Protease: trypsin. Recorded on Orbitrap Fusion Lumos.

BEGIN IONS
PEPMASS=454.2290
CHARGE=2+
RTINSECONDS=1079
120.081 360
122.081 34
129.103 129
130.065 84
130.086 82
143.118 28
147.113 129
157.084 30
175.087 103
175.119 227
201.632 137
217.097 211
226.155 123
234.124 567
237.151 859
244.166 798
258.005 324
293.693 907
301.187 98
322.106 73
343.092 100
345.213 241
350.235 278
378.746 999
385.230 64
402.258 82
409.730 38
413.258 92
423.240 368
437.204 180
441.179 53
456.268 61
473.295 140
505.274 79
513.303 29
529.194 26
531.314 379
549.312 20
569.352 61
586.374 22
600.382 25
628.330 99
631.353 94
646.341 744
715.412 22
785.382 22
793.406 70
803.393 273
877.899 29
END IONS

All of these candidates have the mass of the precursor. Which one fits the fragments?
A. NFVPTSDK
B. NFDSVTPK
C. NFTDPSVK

Best fit: B

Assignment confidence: 99%
Peak assignments: 120.08: Imm-F | 129.10: y1-H2O | 130.09: y1-NH3 | 147.11: y1 | 226.16: y2-H2O | 234.12: a2 | 244.17: y2 | 345.21: y3 | 513.30: y5-H2O | 531.31: y5 | 628.33: y6-H2O | 646.34: y6 | 793.41: y7